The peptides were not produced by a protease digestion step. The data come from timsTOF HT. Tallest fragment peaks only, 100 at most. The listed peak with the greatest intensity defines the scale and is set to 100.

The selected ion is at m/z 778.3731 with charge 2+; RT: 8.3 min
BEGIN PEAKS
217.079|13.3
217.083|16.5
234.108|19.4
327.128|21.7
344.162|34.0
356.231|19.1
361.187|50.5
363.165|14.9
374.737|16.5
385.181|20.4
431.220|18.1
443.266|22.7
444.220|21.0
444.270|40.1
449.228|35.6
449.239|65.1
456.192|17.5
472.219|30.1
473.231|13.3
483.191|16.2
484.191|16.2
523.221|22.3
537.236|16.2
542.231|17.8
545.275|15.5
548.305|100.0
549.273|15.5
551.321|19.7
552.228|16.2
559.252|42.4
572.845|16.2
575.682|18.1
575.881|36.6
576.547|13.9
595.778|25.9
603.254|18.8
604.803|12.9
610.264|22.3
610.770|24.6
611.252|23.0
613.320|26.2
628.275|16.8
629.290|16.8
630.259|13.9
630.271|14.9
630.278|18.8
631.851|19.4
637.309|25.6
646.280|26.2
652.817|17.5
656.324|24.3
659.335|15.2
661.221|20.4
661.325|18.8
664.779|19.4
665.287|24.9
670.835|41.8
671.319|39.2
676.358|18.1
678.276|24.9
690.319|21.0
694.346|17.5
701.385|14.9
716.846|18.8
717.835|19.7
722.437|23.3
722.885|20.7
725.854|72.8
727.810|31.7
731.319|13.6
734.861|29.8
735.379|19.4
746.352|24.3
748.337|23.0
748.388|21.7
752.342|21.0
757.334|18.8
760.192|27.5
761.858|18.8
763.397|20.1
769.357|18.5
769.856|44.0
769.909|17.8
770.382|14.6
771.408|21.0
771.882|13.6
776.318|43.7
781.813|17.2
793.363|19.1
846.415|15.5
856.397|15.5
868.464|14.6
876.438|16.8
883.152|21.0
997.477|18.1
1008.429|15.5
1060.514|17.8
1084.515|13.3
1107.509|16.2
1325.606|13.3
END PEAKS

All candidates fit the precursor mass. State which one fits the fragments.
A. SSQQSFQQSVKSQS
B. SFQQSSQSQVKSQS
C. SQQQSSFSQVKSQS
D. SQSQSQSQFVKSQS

Answer: C

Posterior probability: 0.99
Peaks accounted for: 548.305 = y5; 725.854 = b13^2; 449.239 = y4; 769.856 = p-17^2; 776.318 = b7-17; 559.252 = b5; 670.835 = y12^2; 344.162 = b3; 472.219 = b4; 734.861 = y13^2; 646.280 = b6; 443.266 = internal SQVK; 327.128 = b3-17; 444.220 = a4; 763.397 = y7; 234.108 = y2; 356.231 = internal QVK; 793.363 = b7; 716.846 = b13-18^2; 769.357 = p-18^2; 431.220 = y4-18; 676.358 = y6; 997.477 = y9; 542.231 = b5-17; 652.817 = b12-18^2; 628.275 = b6-18; 217.083 = y2-17; 1107.509 = b10; 1008.429 = b9; 659.335 = y6-17; 363.165 = internal FSQ; 1084.515 = y10